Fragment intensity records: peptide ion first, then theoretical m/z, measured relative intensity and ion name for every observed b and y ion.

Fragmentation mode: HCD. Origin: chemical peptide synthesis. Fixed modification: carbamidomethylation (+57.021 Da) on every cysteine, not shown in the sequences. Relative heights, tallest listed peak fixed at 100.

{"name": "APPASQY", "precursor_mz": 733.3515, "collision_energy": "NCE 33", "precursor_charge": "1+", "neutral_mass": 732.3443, "masses": [169.097, 266.150, 310.140, 337.187, 397.172, 424.219, 552.278, 565.262, 662.314], "heights": [64, 48, 6, 35, 8, 20, 21, 73, 100], "label": ["b2", "b3", "y2", "b4", "y3", "b5", "b6", "y5", "y6"]}

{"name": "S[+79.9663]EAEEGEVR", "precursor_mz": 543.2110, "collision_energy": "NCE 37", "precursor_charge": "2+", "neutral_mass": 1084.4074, "masses": [175.119, 274.187, 297.048, 368.085, 403.230, 460.251, 589.294, 718.337, 789.374, 918.416], "heights": [22, 18, 8, 8, 5, 56, 58, 100, 48, 6], "label": ["y1", "y2", "b2", "b3", "y3", "y4", "y5", "y6", "y7", "y8"]}

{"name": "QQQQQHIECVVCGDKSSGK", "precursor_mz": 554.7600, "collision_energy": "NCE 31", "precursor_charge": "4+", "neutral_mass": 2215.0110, "masses": [147.113, 204.134, 253.650, 257.124, 291.166, 339.674, 378.198, 385.183, 419.690, 469.224, 506.293, 510.746, 518.758, 525.913, 568.599, 590.762, 598.774, 611.286, 621.320, 640.296, 641.300, 642.625, 653.972, 663.295, 678.342, 690.642, 719.837, 788.366, 838.372, 937.441, 1036.509], "heights": [10, 6, 7, 22, 6, 6, 16, 7, 37, 25, 16, 7, 13, 19, 7, 12, 24, 9, 7, 6, 3, 19, 9, 26, 53, 10, 22, 13, 100, 31, 4], "label": ["y1", "y2", "y5++", "b2", "y3", "y7++", "y4", "b3", "y8++", "y9++", "y5", "b8++", "y10++", "y14+++", "y15+++", "b9++", "y11++", "y16+++", "y6", "b10++", "b5", "b16+++", "y17+++", "y12++", "y7", "b18+++", "y13++", "y14++", "y8", "y9", "y10"]}

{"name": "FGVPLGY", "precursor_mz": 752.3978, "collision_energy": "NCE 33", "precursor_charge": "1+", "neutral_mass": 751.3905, "masses": [182.081, 205.097, 239.103, 304.166, 352.187, 401.218, 449.239, 514.302, 548.308, 571.324], "heights": [4, 6, 7, 5, 14, 3, 100, 2, 4, 2], "label": ["y1", "b2", "y2", "b3", "y3", "b4", "y4", "b5", "y5", "b6"]}

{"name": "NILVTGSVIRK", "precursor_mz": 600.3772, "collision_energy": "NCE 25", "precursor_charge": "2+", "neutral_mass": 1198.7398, "masses": [147.113, 228.134, 303.214, 341.218, 380.737, 416.298, 430.272, 440.287, 486.814, 515.366, 527.324, 541.334, 543.356, 598.356, 602.398, 659.420, 760.468, 859.536, 897.540, 972.620, 1053.641], "heights": [3, 78, 4, 73, 4, 5, 5, 26, 62, 3, 3, 7, 7, 1, 10, 41, 100, 82, 1, 84, 1], "label": ["y1", "b2", "y2", "b3", "y7++", "y3", "y8++", "b4", "y9++", "y4", "b10++", "b5", "y10++", "b6", "y5", "y6", "y7", "y8", "b9", "y9", "b10"]}

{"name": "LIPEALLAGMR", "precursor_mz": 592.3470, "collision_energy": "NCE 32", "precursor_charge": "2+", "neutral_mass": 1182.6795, "masses": [175.119, 227.175, 363.181, 434.218, 479.263, 524.308, 547.302, 660.386, 731.423, 860.466, 957.519], "heights": [3, 8, 9, 19, 100, 4, 24, 16, 54, 26, 66], "label": ["y1", "b2", "y3", "y4", "y9++", "b5", "y5", "y6", "y7", "y8", "y9"]}

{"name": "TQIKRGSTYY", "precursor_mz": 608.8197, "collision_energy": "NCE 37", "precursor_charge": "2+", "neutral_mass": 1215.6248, "masses": [182.081, 230.114, 343.198, 345.145, 386.227, 436.751, 494.267, 518.283, 558.296, 627.394, 684.415, 746.347, 771.447, 872.495, 874.442, 987.526, 1035.558, 1115.584], "heights": [34, 89, 5, 21, 1, 5, 6, 4, 1, 5, 4, 20, 8, 11, 58, 100, 9, 4], "label": ["y1", "b2", "b3", "y2", "b7++", "b8++", "y8++", "b9++", "y9++", "b5", "b6", "y6", "b7", "b8", "y7", "y8", "b9", "y9"]}

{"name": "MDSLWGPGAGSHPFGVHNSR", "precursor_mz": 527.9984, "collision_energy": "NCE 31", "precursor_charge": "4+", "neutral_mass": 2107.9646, "masses": [175.119, 247.075, 257.130, 262.151, 334.107, 376.194, 408.709, 422.543, 441.550, 447.191, 457.236, 473.901, 492.908, 513.253, 525.765, 554.934, 569.281, 597.792, 612.321, 633.310, 661.821, 669.343, 690.292, 710.347, 738.858, 816.411, 831.898, 913.464, 1050.523, 1194.576], "heights": [3, 38, 6, 2, 36, 8, 3, 2, 3, 4, 37, 85, 23, 14, 6, 4, 3, 29, 2, 19, 78, 16, 4, 65, 100, 9, 21, 52, 3, 2], "label": ["y1", "b2", "y4++", "y2", "b3", "y3", "y7++", "y12+++", "y13+++", "b4", "y8++", "y14+++", "y15+++", "y4", "y9++", "y16+++", "y10++", "y11++", "y5", "y12++", "y13++", "y6", "b6", "y14++", "y15++", "y7", "y16++", "y8", "y9", "y11"]}

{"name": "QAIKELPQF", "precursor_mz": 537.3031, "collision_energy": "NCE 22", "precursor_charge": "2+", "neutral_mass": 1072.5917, "masses": [166.086, 200.103, 294.145, 313.187, 390.734, 391.198, 454.764, 504.282, 683.409, 761.419, 780.461], "heights": [100, 4, 2, 2, 2, 23, 14, 1, 10, 3, 2], "label": ["y1", "b2", "y2", "b3", "b7++", "y3", "b8++", "y4", "b6", "y6", "b7"]}

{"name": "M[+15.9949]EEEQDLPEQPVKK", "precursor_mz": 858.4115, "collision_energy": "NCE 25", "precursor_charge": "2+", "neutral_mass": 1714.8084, "masses": [147.113, 275.208, 277.085, 374.276, 406.128, 471.329, 535.170, 599.388, 655.851, 663.229, 720.372, 728.430, 778.256, 784.894, 825.483, 891.340, 938.567, 1053.594, 1117.435, 1181.652, 1245.494, 1310.695, 1439.738, 1441.615, 1569.710], "heights": [6, 11, 19, 2, 22, 47, 18, 9, 3, 11, 15, 3, 36, 3, 100, 35, 39, 21, 5, 15, 12, 14, 8, 3, 2], "label": ["y1", "y2", "b2", "y3", "b3", "y4", "b4", "y5", "y11++", "b5", "y12++", "y6", "b6", "y13++", "y7", "b7", "y8", "y9", "b9", "y10", "b10", "y11", "y12", "b12", "b13"]}